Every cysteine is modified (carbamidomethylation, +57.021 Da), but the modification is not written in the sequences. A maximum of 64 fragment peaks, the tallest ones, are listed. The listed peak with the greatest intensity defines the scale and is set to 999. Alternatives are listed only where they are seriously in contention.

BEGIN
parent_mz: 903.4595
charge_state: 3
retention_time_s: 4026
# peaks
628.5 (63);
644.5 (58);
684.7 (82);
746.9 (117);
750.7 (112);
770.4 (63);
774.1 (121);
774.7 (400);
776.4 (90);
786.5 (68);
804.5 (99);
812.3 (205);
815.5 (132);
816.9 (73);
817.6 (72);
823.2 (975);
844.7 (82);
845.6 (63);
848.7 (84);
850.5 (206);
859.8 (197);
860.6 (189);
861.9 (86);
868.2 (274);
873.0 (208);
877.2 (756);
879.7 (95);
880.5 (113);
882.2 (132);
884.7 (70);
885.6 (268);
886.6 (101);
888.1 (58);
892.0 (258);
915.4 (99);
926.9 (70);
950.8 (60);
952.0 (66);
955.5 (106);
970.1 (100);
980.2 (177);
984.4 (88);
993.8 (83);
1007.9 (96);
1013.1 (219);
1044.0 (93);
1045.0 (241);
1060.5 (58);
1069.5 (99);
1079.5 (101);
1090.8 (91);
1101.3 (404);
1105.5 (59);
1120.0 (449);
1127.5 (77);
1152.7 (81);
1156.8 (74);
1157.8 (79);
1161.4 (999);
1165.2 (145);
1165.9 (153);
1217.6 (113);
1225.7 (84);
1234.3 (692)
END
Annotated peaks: 1157.8 is y10; 815.5 is y14^2+; 980.2 is y17^2+; 1101.3 is y19^2+; 1165.9 is y20^2+; 1234.3 is y21^2+; 823.2 is y21^3+; 1079.5 is b9; 776.4 is b13^2+
Proposed sequence: IQHELEEAEER[+0.9840]ADIAESQVNKLR (prob. 40%); alternatively LQHELEEAEER[+0.9840]ADIAESQVNKLR (prob. 40%)
Measured neutral mass: 2707.357 Da

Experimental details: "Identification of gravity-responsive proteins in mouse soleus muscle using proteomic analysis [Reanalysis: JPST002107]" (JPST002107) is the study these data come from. Biological source: Mus musculus. Enzymatic digestion was performed using trypsin. Measured on LTQ Orbitrap Elite (CID). Low-resolution MS/MS; allow 0.5 m/z on fragment masses.